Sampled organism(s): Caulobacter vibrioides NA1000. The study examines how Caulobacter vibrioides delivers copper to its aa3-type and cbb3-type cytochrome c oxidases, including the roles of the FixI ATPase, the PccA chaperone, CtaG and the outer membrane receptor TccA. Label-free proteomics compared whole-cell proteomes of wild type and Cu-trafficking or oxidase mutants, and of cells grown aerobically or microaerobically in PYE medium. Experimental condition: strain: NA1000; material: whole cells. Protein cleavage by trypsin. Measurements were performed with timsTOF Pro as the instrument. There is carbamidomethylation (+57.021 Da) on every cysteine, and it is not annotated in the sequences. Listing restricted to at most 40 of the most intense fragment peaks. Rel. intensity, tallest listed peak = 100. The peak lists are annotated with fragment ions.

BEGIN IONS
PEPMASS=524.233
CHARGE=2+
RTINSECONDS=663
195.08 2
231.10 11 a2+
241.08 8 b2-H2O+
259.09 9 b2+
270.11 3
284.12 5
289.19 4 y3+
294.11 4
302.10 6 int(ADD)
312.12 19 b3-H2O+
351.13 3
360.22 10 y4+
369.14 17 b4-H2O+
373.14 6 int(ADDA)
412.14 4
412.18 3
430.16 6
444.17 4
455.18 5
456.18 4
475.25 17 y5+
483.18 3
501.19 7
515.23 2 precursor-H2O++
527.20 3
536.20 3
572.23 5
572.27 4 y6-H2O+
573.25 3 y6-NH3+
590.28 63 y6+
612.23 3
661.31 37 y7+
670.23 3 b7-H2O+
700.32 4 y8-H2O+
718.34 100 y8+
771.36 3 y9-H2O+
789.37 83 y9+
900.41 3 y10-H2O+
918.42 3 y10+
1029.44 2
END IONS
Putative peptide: EEAGADDAAAK - very high
Elemental formula: C41H66N12O20; Calculated mass: 1046.4516 Da; Explained intensity: 86%; Bond coverage: 8 of 10; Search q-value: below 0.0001; From protein: Lipoprotein (CCNA_03938, A0A0H3IXN5); Neutral mass: 1046.451 Da